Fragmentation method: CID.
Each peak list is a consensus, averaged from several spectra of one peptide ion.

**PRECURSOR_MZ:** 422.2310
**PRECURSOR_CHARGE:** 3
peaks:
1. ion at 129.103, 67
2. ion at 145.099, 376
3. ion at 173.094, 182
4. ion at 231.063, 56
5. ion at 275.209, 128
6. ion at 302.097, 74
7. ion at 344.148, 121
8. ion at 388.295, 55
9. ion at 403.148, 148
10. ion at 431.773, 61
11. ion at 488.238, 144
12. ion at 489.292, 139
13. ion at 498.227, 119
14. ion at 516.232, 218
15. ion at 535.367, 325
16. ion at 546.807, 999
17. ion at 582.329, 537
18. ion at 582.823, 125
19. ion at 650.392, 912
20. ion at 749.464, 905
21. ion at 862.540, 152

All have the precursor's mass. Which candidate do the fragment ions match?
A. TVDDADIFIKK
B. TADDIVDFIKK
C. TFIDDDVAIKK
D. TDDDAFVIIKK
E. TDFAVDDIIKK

Candidate B, TADDIVDFIKK. b and y ions that find a matching peak: 4 for A, 13 for B, 3 for C, 3 for D and 3 for E.

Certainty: 0.99
Fragment assignments: 546.81 (y9++) | 650.39 (y5+) | 749.46 (y6+) | 582.33 (y10++) | 145.10 (a2+) | 535.37 (y4+) | 516.23 (b5+) | 173.09 (b2+) | 862.54 (y7+) | 403.15 (b4+) | 488.24 (a5+) | 489.29 (y8++) | 275.21 (y2+) | 582.82 (y10++ isotope) | 344.15 (int DDI) | 498.23 (b5-H2O+) | 302.10 (int ADD) | 129.10 (y1-H2O+) | 431.77 (y7++) | 231.06 (int DD) | 388.30 (y3+)